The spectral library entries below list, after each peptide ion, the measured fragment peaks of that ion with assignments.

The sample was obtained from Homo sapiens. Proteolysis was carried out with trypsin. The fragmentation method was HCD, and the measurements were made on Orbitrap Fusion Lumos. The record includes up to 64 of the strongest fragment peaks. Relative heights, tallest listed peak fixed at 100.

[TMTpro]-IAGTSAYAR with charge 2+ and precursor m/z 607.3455
117.283 2
117.394 2
136.075 6 (Imm-Y)
149.354 2
149.361 2
149.370 4
149.377 4
149.385 2
158.092 3 (y1-NH3)
175.118 15 (y1)
229.129 4 (y2-NH3)
230.169 11
232.176 5
246.155 2 (y2)
305.214 9 (cleaved tag)
349.710 4
358.716 3
388.287 2
390.302 9 (a1)
392.192 3 (y3-NH3)
394.234 4
406.261 3
418.297 16 (b1)
451.319 6
480.254 2 (y4)
489.335 3 (b2)
520.305 2
546.355 2 (b3)
564.403 3
575.332 2
575.864 4
585.332 2
591.340 2
592.341 2
598.340 5 (precursor-H2O^2)
649.345 3
709.405 2
716.423 4 (b5-H2O)
725.355 7 (y7)
734.434 5 (b5)
763.431 2
777.476 2 (a6)
787.459 3 (b6-H2O)
796.391 22 (y8)
805.470 14 (b6)
909.475 4
946.452 2
968.533 7 (b7)
982.512 7
984.519 7
1011.530 3
1036.527 8
1038.531 9
1039.570 3 (b8)
1052.541 4
1052.604 6
1053.548 61
1054.547 71
1055.554 100
1057.623 7
1058.623 11
1060.586 4
1082.546 5
1083.547 11
Conf.: secure, 99%

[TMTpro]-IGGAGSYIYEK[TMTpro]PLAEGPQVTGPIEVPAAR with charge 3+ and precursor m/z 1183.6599
136.075 8 (Imm-Y)
175.119 19 (y1)
230.170 28
233.180 9
305.214 43 (cleaved tag)
388.287 27
390.303 24 (a1)
397.219 12 (y4-NH3)
414.245 72 (y4)
418.298 62 (b1)
451.320 9
475.319 15 (b2)
513.314 44 (y5)
532.341 12 (b3)
603.378 20 (b4)
642.357 14 (y6)
660.400 8 (b5)
747.431 21 (b6)
852.493 25 (y8)
860.498 14
861.000 19
874.496 100 (b11^2)
882.498 10
892.484 10 (b7-H2O)
901.995 9
909.514 41 (y9)
910.503 40
966.069 12
979.564 20 (b13^2)
980.066 35 (b13^2 isotope)
1010.561 50 (y10)
1015.083 15 (b14^2)
1015.584 27 (b14^2 isotope)
1023.578 46 (b8)
1079.604 26 (b15^2)
1080.106 51 (b15^2 isotope)
1108.115 13 (b16^2)
1108.619 20 (b16^2 isotope)
1117.641 13 (y19^2)
1118.144 23 (y19^2 isotope)
1177.986 15 (precursor-NH3^3)
1186.640 15 (b9)
1220.668 7 (b18^2)
1221.171 16 (b18^2 isotope)
1264.197 15
1270.706 14
1315.683 27 (b10)
1321.234 18
1332.707 10
1334.737 29 (y13)
1335.743 30 (y13 isotope)
1391.761 57 (y14)
1392.764 69 (y23-H2O^2)
1520.806 20 (y15)
1521.807 25 (y15 isotope)
1566.836 17
1587.844 7
1591.845 23 (y16)
1592.851 31 (y16 isotope)
1660.900 8
1686.905 7 (y17-H2O)
1695.417 32
1801.975 44 (y18)
1802.979 61 (y18 isotope)
Conf.: secure, 99%